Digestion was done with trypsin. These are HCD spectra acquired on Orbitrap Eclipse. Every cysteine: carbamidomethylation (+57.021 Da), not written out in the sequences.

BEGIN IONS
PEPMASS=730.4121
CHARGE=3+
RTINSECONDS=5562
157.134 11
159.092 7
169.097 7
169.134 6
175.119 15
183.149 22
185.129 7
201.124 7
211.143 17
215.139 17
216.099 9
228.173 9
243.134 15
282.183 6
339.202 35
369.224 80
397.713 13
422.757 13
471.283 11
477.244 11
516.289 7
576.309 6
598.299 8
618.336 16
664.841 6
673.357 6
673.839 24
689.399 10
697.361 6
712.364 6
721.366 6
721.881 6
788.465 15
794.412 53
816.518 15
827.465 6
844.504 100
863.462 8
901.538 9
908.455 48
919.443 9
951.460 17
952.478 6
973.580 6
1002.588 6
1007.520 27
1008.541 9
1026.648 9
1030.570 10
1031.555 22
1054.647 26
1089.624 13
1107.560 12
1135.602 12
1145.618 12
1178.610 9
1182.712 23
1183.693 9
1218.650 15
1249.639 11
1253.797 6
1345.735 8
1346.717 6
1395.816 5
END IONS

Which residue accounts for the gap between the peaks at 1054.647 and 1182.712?
The distance between the peaks is 128.065, which fits the residue mass of glutamine (Q), 128.059.

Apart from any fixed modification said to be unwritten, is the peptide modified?
No, there is none to report.

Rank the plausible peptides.
  RGQIYILPIQVNPVNDPPR, probability 99%

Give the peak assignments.
175.12 is y1, 183.15 is int LP-CO, 211.14 is int LP, 339.20 is int PIQ, 369.22 is y3, 397.71 is y7²⁺, 422.76 is b7²⁺, 471.28 is b8²⁺, 598.30 is y5, 618.34 is b5, 664.84 is y12-NH3²⁺, 673.36 is y12²⁺, 689.40 is b12-H2O²⁺, 697.36 is y6, 794.41 is y7, 827.47 is b7-NH3, 844.50 is b7, 908.46 is y8, 1007.52 is y9, 1008.54 is y18-NH3²⁺, 1026.65 is a9, 1054.65 is b9, 1135.60 is y10, 1182.71 is b10, 1345.74 is y12, 1395.82 is b12

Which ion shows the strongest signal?
The peak at m/z 844.504 belongs to b7, i.e. the first 7 residues (RGQIYIL), charge 1+.

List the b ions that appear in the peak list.
b5, b7, b8, b9, b10 and b12.

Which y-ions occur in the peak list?
y1, y3, y5, y6, y7, y8, y9, y10 and y12.